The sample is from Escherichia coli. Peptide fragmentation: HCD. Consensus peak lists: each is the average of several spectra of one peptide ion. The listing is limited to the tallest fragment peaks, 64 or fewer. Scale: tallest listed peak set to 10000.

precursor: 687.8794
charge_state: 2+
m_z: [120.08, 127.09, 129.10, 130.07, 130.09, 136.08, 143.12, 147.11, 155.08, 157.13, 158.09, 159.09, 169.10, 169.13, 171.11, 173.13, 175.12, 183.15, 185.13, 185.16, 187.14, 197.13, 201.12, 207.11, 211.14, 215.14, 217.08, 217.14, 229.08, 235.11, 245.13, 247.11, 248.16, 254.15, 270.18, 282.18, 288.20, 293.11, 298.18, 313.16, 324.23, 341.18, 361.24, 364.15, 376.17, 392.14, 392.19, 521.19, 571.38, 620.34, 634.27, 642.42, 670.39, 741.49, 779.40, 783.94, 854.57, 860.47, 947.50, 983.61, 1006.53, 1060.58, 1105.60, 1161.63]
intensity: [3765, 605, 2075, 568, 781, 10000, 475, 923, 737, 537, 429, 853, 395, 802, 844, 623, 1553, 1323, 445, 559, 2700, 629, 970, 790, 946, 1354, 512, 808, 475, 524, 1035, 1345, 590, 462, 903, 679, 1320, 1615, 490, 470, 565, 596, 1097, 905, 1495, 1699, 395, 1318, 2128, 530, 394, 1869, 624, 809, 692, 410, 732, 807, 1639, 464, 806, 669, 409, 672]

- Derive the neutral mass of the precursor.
  Multiplying (m/z − 1.00728) by 2 gives a neutral mass of 1373.744 Da.

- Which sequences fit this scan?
  DAY[+42.0106]ELVAPILTK
Confidence in the match: 99%

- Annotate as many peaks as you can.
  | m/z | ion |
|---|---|
| 129.10 | y1-H2O+ |
| 130.09 | y1-NH3+ |
| 136.08 | Imm-Y |
| 147.11 | y1+ |
| 248.16 | y2+ |
| 282.18 | API internal |
| 324.23 | PIL internal |
| 361.24 | y3+ |
| 364.15 | a3+ |
| 392.14 | b3+ |
| 521.19 | b4+ |
| 571.38 | y5+ |
| 634.27 | b5+ |
| 642.42 | y6+ |
| 741.49 | y7+ |
| 854.57 | y8+ |
| 983.61 | y9+ |

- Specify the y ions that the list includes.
  y1, y2, y3, y5, y6, y7, y8 and y9.